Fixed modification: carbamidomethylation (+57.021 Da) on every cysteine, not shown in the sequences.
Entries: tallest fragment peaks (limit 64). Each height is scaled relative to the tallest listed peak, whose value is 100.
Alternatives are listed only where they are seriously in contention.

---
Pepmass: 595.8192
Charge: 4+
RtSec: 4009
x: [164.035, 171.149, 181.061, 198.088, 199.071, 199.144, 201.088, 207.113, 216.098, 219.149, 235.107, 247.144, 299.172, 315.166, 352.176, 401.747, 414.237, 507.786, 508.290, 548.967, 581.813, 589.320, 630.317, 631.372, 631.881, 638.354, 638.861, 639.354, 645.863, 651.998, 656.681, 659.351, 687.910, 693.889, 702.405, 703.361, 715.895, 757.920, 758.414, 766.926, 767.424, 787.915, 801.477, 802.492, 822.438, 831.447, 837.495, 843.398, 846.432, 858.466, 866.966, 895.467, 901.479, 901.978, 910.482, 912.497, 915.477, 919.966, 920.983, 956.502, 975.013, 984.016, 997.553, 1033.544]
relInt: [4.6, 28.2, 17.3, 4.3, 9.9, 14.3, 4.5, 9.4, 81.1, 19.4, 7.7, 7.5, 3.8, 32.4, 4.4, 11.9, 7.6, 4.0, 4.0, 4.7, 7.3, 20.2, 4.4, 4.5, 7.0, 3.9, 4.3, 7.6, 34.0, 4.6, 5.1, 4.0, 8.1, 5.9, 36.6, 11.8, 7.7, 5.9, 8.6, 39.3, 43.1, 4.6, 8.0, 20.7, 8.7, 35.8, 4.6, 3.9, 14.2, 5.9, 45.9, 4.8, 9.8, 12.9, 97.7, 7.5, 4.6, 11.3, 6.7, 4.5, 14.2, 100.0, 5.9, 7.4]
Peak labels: {"VV-CO internal": 171.149, "b2-H2O": 198.088, "b2-NH3": 199.071, "VV internal": 199.144, "AE internal": 201.088, "FS-CO internal": 207.113, "b2": 216.098, "VF-CO internal": 219.149, "FS internal": 235.107, "VF internal": 247.144, "b3": 315.166, "y6²⁺": 401.747, "b4": 414.237, "y8²⁺": 507.786, "y8²⁺ 13C": 508.290, "y9²⁺": 589.320, "y10²⁺": 645.863, "y11-NH3²⁺": 693.889, "y11²⁺": 702.405, "y12-H2O²⁺": 757.920, "y12-NH3²⁺": 758.414, "y12²⁺": 766.926, "y12²⁺ 13C": 767.424, "y6": 802.492, "y13-H2O²⁺": 822.438, "y13²⁺": 831.447, "y14²⁺": 866.966, "y15-H2O²⁺": 901.479, "y15-H2O²⁺ 13C": 901.978, "y15²⁺": 910.482, "y16-H2O²⁺": 975.013, "y16²⁺": 984.016, "y8-NH3": 997.553, "y17²⁺": 1033.544}
ID: SQVVFSAEELIYPDRRLETK
Posterior probability: 99%
Backbone bonds with an ion: 12 of 19
Source protein: Procollagen-lysine,2-oxoglutarate 5-dioxygenase 1 (PLOD1, Q02809)
Taxon: Homo sapiens
Precursor neutral mass: 2379.248 Da

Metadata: Taxonomy: Homo sapiens. Conditions of this sample: strain: U2OS; treatment: hydroxyurea; time: 2 h; extract: His10-SUMO-2 conjugate purification (denaturing). The digestion used trypsin. Fragmentation: HCD.